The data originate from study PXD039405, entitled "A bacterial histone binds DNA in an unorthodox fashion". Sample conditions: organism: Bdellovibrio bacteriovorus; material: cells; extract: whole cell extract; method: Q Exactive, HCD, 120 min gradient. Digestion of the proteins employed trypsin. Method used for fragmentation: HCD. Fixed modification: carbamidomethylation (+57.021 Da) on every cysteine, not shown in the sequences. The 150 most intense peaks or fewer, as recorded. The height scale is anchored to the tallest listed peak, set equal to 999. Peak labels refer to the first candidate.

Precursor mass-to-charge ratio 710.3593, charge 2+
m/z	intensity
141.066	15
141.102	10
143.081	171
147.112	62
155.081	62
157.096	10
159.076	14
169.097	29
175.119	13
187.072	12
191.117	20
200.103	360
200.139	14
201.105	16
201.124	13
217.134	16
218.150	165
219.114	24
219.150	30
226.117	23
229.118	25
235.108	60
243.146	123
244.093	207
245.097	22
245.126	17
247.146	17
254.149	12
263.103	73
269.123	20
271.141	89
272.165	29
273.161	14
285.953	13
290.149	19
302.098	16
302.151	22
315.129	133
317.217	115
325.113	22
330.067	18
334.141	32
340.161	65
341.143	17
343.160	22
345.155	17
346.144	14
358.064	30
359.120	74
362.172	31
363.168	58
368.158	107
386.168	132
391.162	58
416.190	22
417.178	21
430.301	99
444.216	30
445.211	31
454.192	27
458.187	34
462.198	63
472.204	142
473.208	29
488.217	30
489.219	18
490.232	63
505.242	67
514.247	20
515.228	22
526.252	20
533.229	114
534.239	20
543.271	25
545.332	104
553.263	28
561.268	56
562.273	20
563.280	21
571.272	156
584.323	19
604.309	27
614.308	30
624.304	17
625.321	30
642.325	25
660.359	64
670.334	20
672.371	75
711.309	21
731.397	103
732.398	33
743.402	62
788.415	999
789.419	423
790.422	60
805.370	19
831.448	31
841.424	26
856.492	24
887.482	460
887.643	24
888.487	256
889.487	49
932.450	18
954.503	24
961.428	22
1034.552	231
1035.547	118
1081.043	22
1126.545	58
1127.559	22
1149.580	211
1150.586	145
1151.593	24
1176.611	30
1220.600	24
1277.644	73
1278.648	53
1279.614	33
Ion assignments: 147.112 [y1 +K], 218.150 [y2 +A], 317.217 [y3 +V], 430.301 [y4 +L], 545.332 [y5 +D], 660.359 [y6 +D], 731.397 [y7 +A], 788.415 [y8 +G], 887.482 [y9 +V], 1034.552 [y10 +F], 1149.580 [y11 +D], 1220.600 [y12 +A], 1277.644 [y13 +G], 143.081 [b2 +AA], 200.103 [b3 +G], 271.141 [b4 +A], 386.168 [b5 +D], 533.229 [b6 +F], 200.139 [y2-H2O], 201.124 [y2-NH3], 368.158 [b5-H2O], 515.228 [b6-H2O], 243.146 [a4], 505.242 [a6], 157.096 [int VG], 159.076 [int AD-CO], 187.072 [int AD], 219.150 [int FV-CO], 229.118 [int DL], 235.108 [int DF-CO], 244.093 [int GAD], 247.146 [int FV], 263.103 [int DF], 302.098 [int ADD], 315.129 [int AGAD], 334.141 [int ADF], 343.160 [int VGAD], 359.120 [int GADD], 362.172 [int DFV], 391.162 [int GADF], 201.105 [b3 13C], 245.097 [int GAD 13C], 732.398 [y7 13C], 789.419 [y8 13C], 790.422 [y8 13C2], 888.487 [y9 13C], 889.487 [y9 13C2], 1035.547 [y10 13C], 1150.586 [y11 13C], 1151.593 [y11 13C2], 1278.648 [y13 13C]
Best hit: AAGADFVGADDLVAK
Confidence: 99%
Lower-ranked matches: none in contention
Mods: none | Molecular formula: C62H98N16O22 | Calculated mass: 1418.7042 Da | Species: Bdellovibrio bacteriovorus | Measured neutral mass: 1418.704 Da | Order taken from the database: none